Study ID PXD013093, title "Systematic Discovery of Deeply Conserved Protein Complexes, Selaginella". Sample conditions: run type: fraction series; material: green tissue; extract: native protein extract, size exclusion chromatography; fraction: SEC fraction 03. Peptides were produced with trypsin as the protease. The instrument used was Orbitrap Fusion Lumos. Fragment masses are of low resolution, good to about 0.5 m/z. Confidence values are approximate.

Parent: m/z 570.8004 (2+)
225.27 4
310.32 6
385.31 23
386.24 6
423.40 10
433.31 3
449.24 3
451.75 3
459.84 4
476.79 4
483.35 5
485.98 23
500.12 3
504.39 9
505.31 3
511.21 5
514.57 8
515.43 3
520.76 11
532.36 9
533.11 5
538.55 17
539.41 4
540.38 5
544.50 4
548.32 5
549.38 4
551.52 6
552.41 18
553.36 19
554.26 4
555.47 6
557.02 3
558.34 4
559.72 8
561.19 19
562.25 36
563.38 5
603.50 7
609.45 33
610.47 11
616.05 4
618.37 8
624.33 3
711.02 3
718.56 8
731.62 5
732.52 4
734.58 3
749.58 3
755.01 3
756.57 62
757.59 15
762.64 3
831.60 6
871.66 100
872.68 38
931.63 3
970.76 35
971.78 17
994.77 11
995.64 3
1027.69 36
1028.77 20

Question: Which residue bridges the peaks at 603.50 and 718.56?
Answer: Difference 115.06, in line with aspartate (D) (residue mass 115.03).

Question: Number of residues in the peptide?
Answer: Peptide length = 10 residues.

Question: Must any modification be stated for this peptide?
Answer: No, there is none to report.

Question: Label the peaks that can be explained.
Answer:
310.32 → y2 +YK
423.40 → y3 +I
538.55 → y4 +D
609.45 → y5 +A
756.57 → y6 +F
871.66 → y7 +D
970.76 → y8 +V
485.98 → y8++
1027.69 → y9 +G
385.31 → b4
532.36 → b5 +F
603.50 → b6 +A
718.56 → b7 +D
831.60 → b8 +I
994.77 → b9 +Y
504.39 → a5
514.57 → y9++ or b5-H2O
562.25 → parent-H2O++
386.24 → b4 13C
539.41 → y4 13C
610.47 → y5 13C
757.59 → y6 13C
872.68 → y7 13C
971.78 → y8 13C
995.64 → b9 13C
1028.77 → y9 13C

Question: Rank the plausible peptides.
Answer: LGVDFADIYK 99%

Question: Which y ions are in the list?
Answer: y2, y3, y4, y5, y6, y7, y8 and y9.

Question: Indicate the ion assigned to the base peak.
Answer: Ion y7 is the peak at m/z 871.66: the last 7 residues (DFADIYK), charge 1+.

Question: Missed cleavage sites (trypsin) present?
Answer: Count: 0.